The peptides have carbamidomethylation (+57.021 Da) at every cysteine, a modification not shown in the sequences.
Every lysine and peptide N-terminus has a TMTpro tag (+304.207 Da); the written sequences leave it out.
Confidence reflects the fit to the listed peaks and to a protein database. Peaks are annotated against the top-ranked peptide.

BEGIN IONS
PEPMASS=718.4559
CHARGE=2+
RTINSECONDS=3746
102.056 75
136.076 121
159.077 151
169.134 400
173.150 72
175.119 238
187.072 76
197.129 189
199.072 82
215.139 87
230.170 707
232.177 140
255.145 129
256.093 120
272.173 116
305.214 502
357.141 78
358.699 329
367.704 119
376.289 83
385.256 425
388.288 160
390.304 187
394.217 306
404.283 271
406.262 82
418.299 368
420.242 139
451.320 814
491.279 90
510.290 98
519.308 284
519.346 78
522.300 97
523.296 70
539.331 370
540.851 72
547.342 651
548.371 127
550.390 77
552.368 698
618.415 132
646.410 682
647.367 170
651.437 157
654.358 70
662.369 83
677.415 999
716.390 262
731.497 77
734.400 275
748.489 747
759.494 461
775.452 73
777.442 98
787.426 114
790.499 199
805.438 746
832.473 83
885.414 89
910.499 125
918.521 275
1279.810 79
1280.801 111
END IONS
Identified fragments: {"102.056": "Imm-E", "305.214": "cleaved tag", "390.304": "a1", "418.299": "b1", "451.320": "y1", "519.346": "a2", "547.342": "b2", "618.415": "a3", "646.410": "b3", "677.415": "y3", "731.497": "a4", "759.494": "b4", "790.499": "y4"}
Top hit: LEVLPEK
Posterior probability: 85%
Lower-ranked matches: another sequence or form (15%)
Monoisotopic mass: 1434.8943 Da; Matched intensity: 34%; Backbone bonds with an ion: 5 of 6; Stretches of unproven order: P5-E6
Further peaks fit a co-eluting peptide: VDQSALTGESLPVTK, charge 3, m/z 718.42; its peaks: b2 519.308, y2 552.368, b3 647.367, y3 651.437, b4 734.400, y4 748.489, b5 805.438, b6 918.521

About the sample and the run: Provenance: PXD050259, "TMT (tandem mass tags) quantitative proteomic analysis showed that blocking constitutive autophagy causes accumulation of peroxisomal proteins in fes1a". Species sampled: Arabidopsis thaliana. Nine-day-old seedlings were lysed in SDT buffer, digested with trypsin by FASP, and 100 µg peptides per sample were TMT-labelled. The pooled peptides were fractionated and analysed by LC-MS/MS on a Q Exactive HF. The sample: material: seedlings; medium: MS solid medium. The protein sample was treated with trypsin for digestion. Acquisition details: instrument Q Exactive HF, fragmentation HCD.